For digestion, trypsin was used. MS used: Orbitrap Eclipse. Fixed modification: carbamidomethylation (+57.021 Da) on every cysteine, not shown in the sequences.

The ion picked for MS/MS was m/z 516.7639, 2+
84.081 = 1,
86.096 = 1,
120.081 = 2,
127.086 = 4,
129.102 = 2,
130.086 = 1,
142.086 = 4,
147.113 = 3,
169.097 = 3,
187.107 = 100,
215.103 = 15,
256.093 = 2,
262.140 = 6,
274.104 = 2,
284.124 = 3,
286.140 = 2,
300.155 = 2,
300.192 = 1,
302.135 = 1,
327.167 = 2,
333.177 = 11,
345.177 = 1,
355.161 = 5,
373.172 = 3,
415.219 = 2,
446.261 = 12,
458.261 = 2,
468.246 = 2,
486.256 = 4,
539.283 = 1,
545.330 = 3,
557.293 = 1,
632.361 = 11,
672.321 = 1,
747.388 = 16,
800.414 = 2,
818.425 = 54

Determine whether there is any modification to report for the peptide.
No, there is none to report.

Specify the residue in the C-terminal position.
The residue is lysine (K).

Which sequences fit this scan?
DVADSVLADK
Reliability: 0.99

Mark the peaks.
84.081 immonium K-NH3, 86.096 immonium L/I, 129.102 y1-H2O, 130.086 y1-NH3, 147.113 y1, 187.107 a2, 215.103 b2, 256.093 ADS-H2O internal, 262.140 y2, 274.104 ADS internal, 284.124 DSV-H2O internal, 286.140 b3, 300.155 LAD internal, 300.192 SVL internal, 302.135 DSV internal, 333.177 y3, 373.172 VADS internal, 415.219 DSVL internal, 446.261 y4, 545.330 y5, 632.361 y6, 747.388 y7, 800.414 y8-H2O, 818.425 y8

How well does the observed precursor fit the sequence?
Error in ppm: -0.2 (calculated m/z 516.7640).

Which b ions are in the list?
b2 and b3.

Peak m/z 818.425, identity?
That peak, m/z 818.425, is y8: the last 8 residues (ADSVLADK), charge 1+.